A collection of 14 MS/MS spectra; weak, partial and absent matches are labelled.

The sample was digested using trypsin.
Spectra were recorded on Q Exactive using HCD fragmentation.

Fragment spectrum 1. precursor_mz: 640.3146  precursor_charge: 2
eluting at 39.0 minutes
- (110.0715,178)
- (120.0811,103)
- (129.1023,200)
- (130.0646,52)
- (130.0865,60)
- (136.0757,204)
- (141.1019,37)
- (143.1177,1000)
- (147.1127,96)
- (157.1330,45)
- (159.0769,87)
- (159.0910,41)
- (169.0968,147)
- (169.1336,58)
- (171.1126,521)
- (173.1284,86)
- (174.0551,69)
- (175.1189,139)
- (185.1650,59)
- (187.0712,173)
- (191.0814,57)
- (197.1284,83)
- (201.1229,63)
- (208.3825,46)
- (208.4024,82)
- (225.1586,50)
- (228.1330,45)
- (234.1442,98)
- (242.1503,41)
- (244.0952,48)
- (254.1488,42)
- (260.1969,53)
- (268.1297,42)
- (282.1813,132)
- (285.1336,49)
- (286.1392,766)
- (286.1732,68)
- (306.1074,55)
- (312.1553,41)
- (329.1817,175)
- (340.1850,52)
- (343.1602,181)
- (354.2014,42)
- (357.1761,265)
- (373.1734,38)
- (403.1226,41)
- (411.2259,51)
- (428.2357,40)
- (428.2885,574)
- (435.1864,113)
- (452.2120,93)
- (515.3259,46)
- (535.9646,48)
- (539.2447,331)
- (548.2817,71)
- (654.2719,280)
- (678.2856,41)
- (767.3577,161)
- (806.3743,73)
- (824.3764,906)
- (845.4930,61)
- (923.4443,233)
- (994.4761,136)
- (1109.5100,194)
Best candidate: GIDAVGLDSW(+31.99)SK
Conf.: very likely
Peak assignments:
143.1177	a(2)
824.3764	y(7)
286.1392	b(3)
171.1126	b(2)
539.2447	y(4)
654.2719	y(5)
357.1761	b(4)
923.4443	y(8)
129.1023	y(1)-H2O
1109.5100	y(10)
343.1602	int. DAVG
329.1817	a(4)
187.0712	int. DA
767.3577	y(6)
994.4761	y(9)
435.1864	y(3)-NH3
234.1442	y(2)
147.1127	y(1)
452.2120	y(3)
159.0769	int. DA-CO
130.0865	y(1)-NH3
306.1074	int. SW(+31.99)
228.1330	int. AVG
268.1297	b(3)-H2O
159.0910	immonium W
373.1734	int. GLDS

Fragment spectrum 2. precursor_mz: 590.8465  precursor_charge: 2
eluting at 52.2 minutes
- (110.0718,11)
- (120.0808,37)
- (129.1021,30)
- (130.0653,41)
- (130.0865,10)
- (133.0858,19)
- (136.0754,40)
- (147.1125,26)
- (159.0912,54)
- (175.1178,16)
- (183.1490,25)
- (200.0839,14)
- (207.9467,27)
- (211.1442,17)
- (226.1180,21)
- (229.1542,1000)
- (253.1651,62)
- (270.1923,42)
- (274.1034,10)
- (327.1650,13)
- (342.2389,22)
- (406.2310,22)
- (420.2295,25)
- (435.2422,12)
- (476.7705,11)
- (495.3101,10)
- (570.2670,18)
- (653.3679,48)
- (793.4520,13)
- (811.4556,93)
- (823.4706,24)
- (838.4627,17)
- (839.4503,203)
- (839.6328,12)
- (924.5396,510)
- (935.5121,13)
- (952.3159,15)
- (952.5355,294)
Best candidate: LRPQTGWLPL
Conf.: near certain
Peak assignments:
229.1542	y(2)
924.5396	a(8)
952.5355	b(8)
839.4503	b(7)
811.4556	a(7)
253.1651	b(2)-NH3
159.0912	immonium W
653.3679	b(6)
270.1923	b(2)
420.2295	b(7)(2+)
342.2389	y(3)
226.1180	int. PQ
570.2670	int. PQTGW
211.1442	y(2)-H2O
935.5121	b(8)-NH3
327.1650	int. PQT
476.7705	b(8)(2+)

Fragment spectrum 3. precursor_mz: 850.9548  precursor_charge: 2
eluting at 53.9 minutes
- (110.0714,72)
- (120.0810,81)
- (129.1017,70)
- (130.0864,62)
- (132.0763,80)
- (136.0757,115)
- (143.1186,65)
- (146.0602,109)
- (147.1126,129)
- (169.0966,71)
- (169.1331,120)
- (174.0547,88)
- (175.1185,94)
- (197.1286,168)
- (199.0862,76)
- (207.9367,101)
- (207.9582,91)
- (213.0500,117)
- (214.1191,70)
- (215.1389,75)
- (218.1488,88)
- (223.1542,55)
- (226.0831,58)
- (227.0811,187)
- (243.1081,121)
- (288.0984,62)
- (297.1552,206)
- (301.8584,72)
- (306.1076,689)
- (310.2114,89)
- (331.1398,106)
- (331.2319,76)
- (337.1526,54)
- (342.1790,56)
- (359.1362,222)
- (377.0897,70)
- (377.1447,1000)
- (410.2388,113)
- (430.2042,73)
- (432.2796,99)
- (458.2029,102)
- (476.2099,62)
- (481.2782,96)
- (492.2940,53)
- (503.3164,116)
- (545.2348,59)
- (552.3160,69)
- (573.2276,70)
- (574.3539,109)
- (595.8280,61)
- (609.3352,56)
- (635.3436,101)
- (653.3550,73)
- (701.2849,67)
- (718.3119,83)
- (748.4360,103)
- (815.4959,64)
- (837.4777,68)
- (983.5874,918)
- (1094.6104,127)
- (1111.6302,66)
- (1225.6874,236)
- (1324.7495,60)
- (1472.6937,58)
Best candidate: DW(+3.99)AVNQPAQLAATLAK
Conf.: very likely
Peak assignments:
377.1447	b(3)
983.5874	y(10)
306.1076	b(2)
1225.6874	y(12)
359.1362	b(3)-H2O
297.1552	int. QPA
197.1286	int. TL-H2O
147.1126	y(1)
1094.6104	y(11)-NH3
243.1081	int. NQ
503.3164	y(5)
410.2388	int. PAQL
574.3539	y(6)
458.2029	b(4)-H2O
432.2796	y(4)
481.2782	int. PAQLA
218.1488	y(2)
718.3119	b(6)
331.2319	y(3)
215.1389	int. TL
169.0966	int. PA
573.2276	b(5)-NH3
129.1017	y(1)-H2O
214.1191	int. VN
701.2849	b(6)-NH3
1111.6302	y(11)
815.4959	y(8)
476.2099	b(4)
130.0864	y(1)-NH3
288.0984	b(2)-H2O
1324.7495	y(13)
492.2940	y(10)(2+)

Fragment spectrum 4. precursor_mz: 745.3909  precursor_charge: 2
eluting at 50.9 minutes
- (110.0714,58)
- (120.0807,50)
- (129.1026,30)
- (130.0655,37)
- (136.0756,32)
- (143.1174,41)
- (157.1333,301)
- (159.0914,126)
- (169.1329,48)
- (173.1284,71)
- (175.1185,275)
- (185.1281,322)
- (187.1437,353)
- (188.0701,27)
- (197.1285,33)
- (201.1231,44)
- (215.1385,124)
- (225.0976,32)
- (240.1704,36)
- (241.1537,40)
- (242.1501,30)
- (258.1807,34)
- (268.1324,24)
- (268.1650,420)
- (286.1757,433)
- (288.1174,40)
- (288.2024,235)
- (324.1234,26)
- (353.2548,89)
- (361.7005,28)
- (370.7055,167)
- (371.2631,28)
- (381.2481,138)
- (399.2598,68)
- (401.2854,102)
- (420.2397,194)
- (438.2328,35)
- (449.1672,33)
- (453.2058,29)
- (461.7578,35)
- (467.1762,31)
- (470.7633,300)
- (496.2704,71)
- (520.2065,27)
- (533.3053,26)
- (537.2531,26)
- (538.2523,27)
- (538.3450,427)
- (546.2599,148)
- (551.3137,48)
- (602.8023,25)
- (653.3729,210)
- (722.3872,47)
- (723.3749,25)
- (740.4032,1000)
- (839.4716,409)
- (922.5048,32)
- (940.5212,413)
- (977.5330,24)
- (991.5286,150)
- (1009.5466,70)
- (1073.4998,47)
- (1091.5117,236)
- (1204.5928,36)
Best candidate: ALTIC(+47.98)TVSDHILR
Conf.: very likely
Peak assignments:
740.4032	y(6)
286.1757	b(3)
538.3450	y(4)
268.1650	b(3)-H2O
940.5212	y(8)
839.4716	y(7)
187.1437	int. LT-CO
185.1281	b(2)
157.1333	a(2)
470.7633	y(8)(2+)
175.1185	y(1)
1091.5117	y(9)
288.2024	y(2)
653.3729	y(5)
420.2397	y(7)(2+)
370.7055	y(6)(2+)
546.2599	y(9)(2+)
381.2481	b(4)-H2O
215.1385	int. LT
401.2854	y(3)
173.1284	int. TV-CO
399.2598	b(4)
110.0714	immonium H
722.3872	y(6)-H2O
1073.4998	y(9)-H2O
201.1231	int. TV
1204.5928	y(10)
461.7578	y(8)-H2O(2+)
258.1807	a(3)
197.1285	int. LT-H2O
922.5048	y(8)-H2O
467.1762	int. TIC(+47.98)T
453.2058	int. SDHI
371.2631	a(4)
361.7005	y(6)-H2O(2+)
537.2531	y(9)-H2O(2+)
723.3749	y(6)-NH3
602.8023	y(10)(2+)

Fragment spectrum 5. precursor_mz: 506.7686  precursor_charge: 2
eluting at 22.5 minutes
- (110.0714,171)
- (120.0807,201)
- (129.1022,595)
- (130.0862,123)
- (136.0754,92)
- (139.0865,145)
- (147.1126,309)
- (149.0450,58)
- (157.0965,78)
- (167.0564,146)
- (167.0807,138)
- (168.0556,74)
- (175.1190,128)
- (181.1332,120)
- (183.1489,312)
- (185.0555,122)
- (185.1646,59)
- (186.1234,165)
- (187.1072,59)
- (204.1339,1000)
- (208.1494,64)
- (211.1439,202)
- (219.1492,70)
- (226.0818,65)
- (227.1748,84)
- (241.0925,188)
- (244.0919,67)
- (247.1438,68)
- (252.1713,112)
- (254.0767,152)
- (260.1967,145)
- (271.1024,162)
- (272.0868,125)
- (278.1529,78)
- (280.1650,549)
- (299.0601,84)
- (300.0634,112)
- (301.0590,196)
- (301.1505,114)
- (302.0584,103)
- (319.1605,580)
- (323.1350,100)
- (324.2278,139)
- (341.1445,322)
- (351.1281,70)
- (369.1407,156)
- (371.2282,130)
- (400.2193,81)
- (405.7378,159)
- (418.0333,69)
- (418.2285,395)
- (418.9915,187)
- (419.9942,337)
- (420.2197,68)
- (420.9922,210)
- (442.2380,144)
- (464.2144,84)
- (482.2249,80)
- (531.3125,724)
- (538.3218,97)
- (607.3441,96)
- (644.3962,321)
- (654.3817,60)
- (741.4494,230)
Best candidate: SN(-17.03)SPILVDGK
Conf.: likely
Peak assignments:
204.1339	y(2)
531.3125	y(5)
129.1022	y(1)-H2O
319.1605	y(3)
418.2285	y(4)
341.1445	a(4)
644.3962	y(6)
183.1489	int. PI-CO
147.1126	y(1)
741.4494	y(7)
211.1439	int. PI
186.1234	y(2)-H2O
405.7378	y(8)-H2O(2+)
369.1407	b(4)
254.0767	b(3)-H2O
324.2278	int. PIL
371.2282	y(7)(2+)
272.0868	b(3)
130.0862	y(1)-NH3
185.0555	b(2)
301.1505	y(3)-H2O
538.3218	int. PILVD
227.1748	int. IL
464.2144	b(5)-H2O
400.2193	y(4)-H2O
482.2249	b(5)
351.1281	b(4)-H2O
244.0919	a(3)
187.1072	y(2)-NH3

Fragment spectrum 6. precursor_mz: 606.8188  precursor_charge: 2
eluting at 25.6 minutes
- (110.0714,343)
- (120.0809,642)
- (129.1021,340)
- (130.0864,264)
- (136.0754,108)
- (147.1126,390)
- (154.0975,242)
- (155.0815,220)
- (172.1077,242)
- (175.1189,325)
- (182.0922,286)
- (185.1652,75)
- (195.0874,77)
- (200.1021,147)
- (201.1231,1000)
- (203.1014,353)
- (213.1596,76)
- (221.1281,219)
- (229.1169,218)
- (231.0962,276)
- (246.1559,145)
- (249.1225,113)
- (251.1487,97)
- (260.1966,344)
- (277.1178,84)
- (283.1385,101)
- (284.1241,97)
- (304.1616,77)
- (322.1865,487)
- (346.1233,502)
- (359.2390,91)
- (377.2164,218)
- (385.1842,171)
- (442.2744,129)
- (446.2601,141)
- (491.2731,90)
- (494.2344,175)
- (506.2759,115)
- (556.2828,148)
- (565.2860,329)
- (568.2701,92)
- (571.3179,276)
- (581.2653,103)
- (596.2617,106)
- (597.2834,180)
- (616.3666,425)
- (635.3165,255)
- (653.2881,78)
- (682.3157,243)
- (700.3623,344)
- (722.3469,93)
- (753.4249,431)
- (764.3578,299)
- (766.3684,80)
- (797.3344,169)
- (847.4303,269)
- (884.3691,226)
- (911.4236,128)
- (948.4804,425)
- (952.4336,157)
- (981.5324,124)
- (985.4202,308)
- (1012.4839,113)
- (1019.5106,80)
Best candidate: TEDIHGLGELK selected as M+1
Conf.: near certain
Peak assignments:
346.1233	b(3)
753.4249	y(7)
616.3666	y(6)
147.1126	y(1)
203.1014	a(2)
260.1966	y(2)
110.0714	immonium H
129.1021	y(1)-H2O
231.0962	b(2)
130.0864	y(1)-NH3
377.2164	y(7)(2+)
952.4336	b(9)
446.2601	y(4)
981.5324	y(9)
596.2617	b(5)
568.2701	a(5)
491.2731	y(9)(2+)
766.3684	b(7)
653.2881	b(6)

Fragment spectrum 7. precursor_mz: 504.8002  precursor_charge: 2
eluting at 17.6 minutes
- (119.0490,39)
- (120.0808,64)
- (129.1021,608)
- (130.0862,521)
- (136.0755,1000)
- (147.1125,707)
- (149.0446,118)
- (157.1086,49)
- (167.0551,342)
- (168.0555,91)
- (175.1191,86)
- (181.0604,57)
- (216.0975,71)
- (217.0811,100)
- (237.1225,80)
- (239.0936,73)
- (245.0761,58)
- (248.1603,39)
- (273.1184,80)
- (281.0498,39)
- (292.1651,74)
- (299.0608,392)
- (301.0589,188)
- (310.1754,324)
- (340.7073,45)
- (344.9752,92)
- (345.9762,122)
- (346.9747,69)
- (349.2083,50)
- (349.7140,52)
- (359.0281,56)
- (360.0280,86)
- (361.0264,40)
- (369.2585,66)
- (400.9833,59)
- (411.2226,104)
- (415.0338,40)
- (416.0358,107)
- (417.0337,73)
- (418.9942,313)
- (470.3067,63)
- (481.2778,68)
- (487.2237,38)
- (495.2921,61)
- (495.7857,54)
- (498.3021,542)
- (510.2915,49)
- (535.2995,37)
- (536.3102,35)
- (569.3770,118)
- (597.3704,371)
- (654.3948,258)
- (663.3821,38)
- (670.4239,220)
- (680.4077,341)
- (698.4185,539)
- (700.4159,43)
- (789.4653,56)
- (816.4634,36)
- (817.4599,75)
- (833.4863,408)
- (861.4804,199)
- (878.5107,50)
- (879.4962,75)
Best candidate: RLVEVTYK selected as M+1
Conf.: near certain
Peak assignments:
136.0755	immonium Y
147.1125	y(1)
129.1021	y(1)-H2O
498.3021	b(4)
698.4185	b(6)
130.0862	y(1)-NH3
833.4863	a(7)
597.3704	b(5)
680.4077	b(6)-H2O
310.1754	y(2)
670.4239	a(6)
861.4804	b(7)
569.3770	a(5)
411.2226	y(3)
292.1651	y(2)-H2O
481.2778	b(4)-NH3
369.2585	b(3)
470.3067	a(4)
495.2921	parent-H2O(2+)
495.7857	parent-NH3(2+)
349.7140	b(6)(2+)
510.2915	y(4)
340.7073	b(6)-H2O(2+)

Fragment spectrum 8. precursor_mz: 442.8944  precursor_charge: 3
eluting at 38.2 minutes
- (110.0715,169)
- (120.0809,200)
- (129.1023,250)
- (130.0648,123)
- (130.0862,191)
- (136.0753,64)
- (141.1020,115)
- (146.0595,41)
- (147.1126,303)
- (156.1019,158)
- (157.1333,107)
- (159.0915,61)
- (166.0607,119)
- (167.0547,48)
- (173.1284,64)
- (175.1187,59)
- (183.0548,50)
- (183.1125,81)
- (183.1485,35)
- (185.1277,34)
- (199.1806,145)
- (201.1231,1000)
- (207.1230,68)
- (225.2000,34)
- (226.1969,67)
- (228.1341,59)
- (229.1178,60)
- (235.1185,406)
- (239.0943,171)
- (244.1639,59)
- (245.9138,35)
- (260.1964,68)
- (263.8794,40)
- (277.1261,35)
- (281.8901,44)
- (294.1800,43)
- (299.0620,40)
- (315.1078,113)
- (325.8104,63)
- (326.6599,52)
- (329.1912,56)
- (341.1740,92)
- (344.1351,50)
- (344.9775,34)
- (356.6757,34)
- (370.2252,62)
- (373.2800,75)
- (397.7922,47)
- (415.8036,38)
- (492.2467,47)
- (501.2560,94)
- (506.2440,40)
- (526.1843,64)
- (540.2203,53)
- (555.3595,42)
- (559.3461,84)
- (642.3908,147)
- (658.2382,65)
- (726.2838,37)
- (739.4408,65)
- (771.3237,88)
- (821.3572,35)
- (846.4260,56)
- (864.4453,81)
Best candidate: DIPHSW(+31.99)ADLLK
Conf.: very likely
Peak assignments:
201.1231	a(2)
147.1126	y(1)
129.1023	y(1)-H2O
130.0862	y(1)-NH3
110.0715	immonium H
501.2560	y(8)(2+)
559.3461	y(5)
864.4453	y(7)
373.2800	y(3)
260.1964	y(2)
159.0915	immonium W
229.1178	b(2)
540.2203	int. PHSW(+31.99)
492.2467	y(8)-H2O(2+)
726.2838	int. PHSW(+31.99)AD
821.3572	b(7)-H2O

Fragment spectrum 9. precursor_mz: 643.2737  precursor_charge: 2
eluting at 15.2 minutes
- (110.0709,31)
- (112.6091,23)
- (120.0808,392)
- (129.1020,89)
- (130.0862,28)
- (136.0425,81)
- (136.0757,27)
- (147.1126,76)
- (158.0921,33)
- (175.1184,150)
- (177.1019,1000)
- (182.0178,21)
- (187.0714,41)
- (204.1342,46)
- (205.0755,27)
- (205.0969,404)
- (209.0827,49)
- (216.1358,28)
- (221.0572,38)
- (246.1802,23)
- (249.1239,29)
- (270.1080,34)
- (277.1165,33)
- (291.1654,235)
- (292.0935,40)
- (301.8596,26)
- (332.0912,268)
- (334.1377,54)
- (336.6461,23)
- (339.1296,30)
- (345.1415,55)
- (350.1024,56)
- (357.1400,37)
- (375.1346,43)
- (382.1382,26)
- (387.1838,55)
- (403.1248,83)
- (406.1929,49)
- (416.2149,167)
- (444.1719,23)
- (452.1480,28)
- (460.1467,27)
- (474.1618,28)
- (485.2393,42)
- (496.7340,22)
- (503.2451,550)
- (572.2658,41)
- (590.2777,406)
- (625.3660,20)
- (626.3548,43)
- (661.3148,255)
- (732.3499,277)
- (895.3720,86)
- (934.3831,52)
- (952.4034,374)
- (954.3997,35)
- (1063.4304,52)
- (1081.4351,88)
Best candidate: GFEGM(+31.99)AASPDGSK
Conf.: very likely
Peak assignments:
177.1019	a(2)
503.2451	y(5)
590.2777	y(6)
205.0969	b(2)
120.0808	immonium F
952.4034	y(10)
732.3499	y(8)
332.0912	int. EGM(+31.99)-H2O
661.3148	y(7)
291.1654	y(3)
129.1020	y(1)-H2O
1081.4351	y(11)
147.1126	y(1)
350.1024	int. EGM(+31.99)
334.1377	b(3)
1063.4304	y(11)-H2O
934.3831	y(10)-H2O
406.1929	y(4)
485.2393	y(5)-H2O
187.0714	int. EG
572.2658	y(6)-H2O
292.0935	int. GM(+31.99)A
221.0572	int. GM(+31.99)
357.1400	int. SPDG
270.1080	int. PDG
277.1165	int. FE
249.1239	int. FE-CO
216.1358	y(2)-H2O
130.0862	y(1)-NH3

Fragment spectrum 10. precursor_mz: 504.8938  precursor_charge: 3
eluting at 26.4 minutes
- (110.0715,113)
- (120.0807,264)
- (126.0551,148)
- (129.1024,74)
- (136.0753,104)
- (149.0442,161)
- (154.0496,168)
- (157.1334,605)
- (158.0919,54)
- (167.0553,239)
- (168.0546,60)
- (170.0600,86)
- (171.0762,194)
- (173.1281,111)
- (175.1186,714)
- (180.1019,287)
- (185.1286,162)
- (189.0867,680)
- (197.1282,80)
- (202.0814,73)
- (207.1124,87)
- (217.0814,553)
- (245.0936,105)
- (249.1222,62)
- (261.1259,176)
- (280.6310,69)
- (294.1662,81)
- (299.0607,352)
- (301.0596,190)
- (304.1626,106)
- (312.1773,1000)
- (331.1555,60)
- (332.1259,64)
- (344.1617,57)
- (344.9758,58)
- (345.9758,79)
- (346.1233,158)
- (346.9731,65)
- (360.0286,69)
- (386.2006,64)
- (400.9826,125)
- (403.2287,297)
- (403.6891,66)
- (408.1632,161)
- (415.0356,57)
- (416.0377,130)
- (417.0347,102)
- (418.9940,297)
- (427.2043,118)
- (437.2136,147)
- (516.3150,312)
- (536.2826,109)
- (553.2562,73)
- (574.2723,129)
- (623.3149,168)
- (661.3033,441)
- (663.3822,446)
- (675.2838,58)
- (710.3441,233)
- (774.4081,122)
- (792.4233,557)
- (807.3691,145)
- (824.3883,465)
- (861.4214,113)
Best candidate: LMM(+31.99)PM(+15.99)SLSFDHR
Conf.: likely
Close rivals: LM(+31.99)MPM(+15.99)SLSFDHR (long shot)
Peak assignments (best match):
312.1773	y(2)
175.1186	y(1)
661.3033	y(5)
120.0807	immonium F
408.1632	b(3)
574.2723	y(4)
427.2043	y(3)
861.4214	y(7)
110.0715	immonium H
294.1662	y(2)-H2O
553.2562	y(9)(2+)
332.1259	int. PM(+15.99)S
331.1555	y(5)(2+)
675.2838	b(6)-CH4SO
158.0919	y(1)-NH3

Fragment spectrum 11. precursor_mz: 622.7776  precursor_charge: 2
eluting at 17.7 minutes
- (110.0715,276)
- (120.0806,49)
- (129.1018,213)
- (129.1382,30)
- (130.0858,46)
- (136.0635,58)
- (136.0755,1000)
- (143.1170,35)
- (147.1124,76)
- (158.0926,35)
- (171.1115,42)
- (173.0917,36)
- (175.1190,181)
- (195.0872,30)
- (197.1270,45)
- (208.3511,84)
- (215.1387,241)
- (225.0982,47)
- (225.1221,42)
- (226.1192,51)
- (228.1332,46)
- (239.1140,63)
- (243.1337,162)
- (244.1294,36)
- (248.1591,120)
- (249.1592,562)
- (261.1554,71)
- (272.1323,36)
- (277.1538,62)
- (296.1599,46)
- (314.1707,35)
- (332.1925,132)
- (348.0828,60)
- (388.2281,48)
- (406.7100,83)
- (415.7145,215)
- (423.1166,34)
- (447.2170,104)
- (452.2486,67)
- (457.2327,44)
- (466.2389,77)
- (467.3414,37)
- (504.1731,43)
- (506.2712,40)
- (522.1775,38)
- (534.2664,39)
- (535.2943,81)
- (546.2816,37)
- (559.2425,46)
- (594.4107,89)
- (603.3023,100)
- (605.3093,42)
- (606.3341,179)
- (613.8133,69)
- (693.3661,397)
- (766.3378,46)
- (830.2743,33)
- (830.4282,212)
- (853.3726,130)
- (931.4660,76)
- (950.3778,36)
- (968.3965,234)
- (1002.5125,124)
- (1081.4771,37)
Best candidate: YLDSM(+31.99)GVDANK
Conf.: very likely
Peak assignments:
136.0755	immonium Y
249.1592	a(2)
968.3965	y(9)
129.1018	y(1)-H2O
332.1925	y(3)
853.3726	y(8)
447.2170	y(4)
603.3023	y(6)
147.1124	y(1)
261.1554	y(2)
277.1538	b(2)
766.3378	y(7)
130.0858	y(1)-NH3
1081.4771	y(10)
546.2816	y(5)
244.1294	y(2)-NH3
950.3778	y(9)-H2O
423.1166	int. DSM(+31.99)G

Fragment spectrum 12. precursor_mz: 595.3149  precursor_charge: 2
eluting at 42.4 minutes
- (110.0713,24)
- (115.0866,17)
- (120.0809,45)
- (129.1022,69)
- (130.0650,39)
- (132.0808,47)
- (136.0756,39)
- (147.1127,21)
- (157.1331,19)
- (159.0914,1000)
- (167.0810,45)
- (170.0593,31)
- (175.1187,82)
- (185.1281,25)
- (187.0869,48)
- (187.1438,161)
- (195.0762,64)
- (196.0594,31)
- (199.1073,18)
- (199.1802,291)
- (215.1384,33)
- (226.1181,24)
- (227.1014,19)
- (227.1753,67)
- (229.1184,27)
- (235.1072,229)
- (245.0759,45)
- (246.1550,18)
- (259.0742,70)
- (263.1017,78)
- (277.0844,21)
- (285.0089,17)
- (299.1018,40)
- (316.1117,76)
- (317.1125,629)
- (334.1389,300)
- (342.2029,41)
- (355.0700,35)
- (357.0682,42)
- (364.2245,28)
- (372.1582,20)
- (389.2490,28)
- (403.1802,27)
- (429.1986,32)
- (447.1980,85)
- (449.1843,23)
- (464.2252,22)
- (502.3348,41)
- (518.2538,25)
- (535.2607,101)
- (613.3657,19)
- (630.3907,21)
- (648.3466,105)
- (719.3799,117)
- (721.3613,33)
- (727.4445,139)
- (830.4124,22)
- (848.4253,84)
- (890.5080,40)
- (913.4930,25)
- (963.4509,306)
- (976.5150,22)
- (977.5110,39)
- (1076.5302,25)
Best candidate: LIDEAIAW(+31.99)AR
Conf.: very likely
Peak assignments:
159.0914	immonium W
963.4509	y(8)
199.1802	a(2)
719.3799	y(6)
648.3466	y(5)
535.2607	y(4)
447.1980	y(3)-NH3
848.4253	y(7)
175.1187	y(1)
316.1117	int. DEA
227.1753	b(2)
245.0759	int. DE
342.2029	b(3)
429.1986	int. IDEA
229.1184	int. ID
185.1281	int. AI
1076.5302	y(9)
464.2252	y(3)
830.4124	y(7)-H2O
157.1331	int. AI-CO
246.1550	y(2)

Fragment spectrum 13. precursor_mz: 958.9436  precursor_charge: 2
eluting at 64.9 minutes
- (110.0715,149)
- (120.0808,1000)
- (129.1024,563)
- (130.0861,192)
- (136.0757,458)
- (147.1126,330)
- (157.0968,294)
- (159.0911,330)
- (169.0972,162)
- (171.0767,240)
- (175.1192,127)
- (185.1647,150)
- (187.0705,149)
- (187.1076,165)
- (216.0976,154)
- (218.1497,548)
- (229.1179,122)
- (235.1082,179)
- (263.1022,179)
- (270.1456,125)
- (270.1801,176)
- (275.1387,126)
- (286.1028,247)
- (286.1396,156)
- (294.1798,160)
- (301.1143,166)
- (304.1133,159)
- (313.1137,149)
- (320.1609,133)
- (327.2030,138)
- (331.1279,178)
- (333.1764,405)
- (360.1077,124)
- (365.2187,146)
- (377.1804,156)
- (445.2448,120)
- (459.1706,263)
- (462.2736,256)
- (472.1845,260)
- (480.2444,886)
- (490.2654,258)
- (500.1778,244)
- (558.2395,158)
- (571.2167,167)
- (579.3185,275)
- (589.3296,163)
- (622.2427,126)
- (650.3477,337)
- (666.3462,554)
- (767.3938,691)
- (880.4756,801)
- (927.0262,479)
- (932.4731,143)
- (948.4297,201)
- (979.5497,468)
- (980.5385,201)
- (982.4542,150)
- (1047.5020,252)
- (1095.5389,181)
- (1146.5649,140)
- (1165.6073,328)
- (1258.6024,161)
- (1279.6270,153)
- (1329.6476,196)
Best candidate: QSDWAAYLNW(+31.99)AVDAFK
Conf.: very likely
Peak assignments:
120.0808	immonium F
480.2444	y(4)
129.1024	y(1)-H2O
136.0757	immonium Y
650.3477	y(6)
159.0911	immonium W
147.1126	y(1)
579.3185	y(5)
500.1778	b(4)-NH3
1329.6476	y(11)
130.0861	y(1)-NH3
1095.5389	y(9)
331.1279	b(3)
571.2167	b(5)-NH3
1258.6024	y(10)
294.1798	y(2)
286.1396	int. AVD
216.0976	b(2)
982.4542	y(8)
313.1137	b(3)-H2O
365.2187	y(3)

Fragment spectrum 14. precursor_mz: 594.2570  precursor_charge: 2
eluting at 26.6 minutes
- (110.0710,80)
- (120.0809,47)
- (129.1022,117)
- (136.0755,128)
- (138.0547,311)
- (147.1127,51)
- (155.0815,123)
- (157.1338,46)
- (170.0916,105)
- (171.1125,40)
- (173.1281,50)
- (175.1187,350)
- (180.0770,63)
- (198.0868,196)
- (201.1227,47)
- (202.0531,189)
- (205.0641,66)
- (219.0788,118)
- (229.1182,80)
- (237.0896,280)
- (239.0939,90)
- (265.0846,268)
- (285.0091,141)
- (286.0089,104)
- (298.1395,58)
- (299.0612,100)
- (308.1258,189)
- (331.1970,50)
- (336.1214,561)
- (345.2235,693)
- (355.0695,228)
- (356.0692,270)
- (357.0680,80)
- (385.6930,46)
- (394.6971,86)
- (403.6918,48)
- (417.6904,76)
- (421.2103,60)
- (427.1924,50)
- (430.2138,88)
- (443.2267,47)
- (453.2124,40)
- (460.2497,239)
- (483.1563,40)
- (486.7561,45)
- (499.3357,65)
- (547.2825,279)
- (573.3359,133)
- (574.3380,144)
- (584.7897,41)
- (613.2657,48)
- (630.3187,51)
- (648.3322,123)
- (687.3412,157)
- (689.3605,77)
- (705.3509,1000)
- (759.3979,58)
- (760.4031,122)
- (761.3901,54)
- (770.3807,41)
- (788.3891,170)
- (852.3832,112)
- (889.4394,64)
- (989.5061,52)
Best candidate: C(+47.98)IAM(+15.99)GTSDGLR
Conf.: very likely
Peak assignments:
705.3509	y(7)
345.2235	y(3)
336.1214	b(3)
175.1187	y(1)
237.0896	a(2)
547.2825	y(5)
265.0846	b(2)
460.2497	y(4)
308.1258	a(3)
788.3891	y(8)-CH4SO
687.3412	y(7)-H2O
648.3322	y(6)
219.0788	int. AM(+15.99)
852.3832	y(8)
417.6904	y(8)-H2O(2+)
205.0641	int. M(+15.99)G
630.3187	y(6)-H2O
443.2267	y(4)-NH3
171.1125	int. GL
483.1563	b(4)
453.2124	y(9)-H2O(2+)